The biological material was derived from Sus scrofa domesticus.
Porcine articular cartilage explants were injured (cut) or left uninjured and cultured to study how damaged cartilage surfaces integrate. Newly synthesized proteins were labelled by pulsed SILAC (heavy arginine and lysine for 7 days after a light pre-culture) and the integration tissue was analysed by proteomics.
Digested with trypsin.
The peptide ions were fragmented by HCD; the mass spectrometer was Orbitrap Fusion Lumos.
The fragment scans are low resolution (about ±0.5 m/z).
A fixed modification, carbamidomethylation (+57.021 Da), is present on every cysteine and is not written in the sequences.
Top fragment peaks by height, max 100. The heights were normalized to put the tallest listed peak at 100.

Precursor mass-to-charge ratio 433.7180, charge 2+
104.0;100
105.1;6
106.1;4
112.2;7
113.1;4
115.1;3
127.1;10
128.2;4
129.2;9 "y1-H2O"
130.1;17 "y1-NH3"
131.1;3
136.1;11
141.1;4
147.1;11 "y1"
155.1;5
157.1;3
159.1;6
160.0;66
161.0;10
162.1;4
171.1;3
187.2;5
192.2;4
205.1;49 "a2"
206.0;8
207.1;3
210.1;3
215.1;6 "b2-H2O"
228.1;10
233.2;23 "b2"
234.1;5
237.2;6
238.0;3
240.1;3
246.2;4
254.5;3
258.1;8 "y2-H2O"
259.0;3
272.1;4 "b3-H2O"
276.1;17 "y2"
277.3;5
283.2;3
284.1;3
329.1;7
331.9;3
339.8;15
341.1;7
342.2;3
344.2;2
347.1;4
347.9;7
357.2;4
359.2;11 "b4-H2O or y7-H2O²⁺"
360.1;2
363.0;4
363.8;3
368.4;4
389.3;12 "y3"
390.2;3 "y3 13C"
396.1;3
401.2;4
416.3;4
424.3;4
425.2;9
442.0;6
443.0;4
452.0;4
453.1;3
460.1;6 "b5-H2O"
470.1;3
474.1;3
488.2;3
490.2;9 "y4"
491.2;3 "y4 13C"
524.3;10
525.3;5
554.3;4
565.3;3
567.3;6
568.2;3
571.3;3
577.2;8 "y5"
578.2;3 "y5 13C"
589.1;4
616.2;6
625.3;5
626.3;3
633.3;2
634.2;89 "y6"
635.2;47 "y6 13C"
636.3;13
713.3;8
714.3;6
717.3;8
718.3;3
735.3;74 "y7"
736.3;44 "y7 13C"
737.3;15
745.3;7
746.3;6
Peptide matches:
1) MTGSTLEK 0.99
PTMs: none
Formula: C35H63N9O14S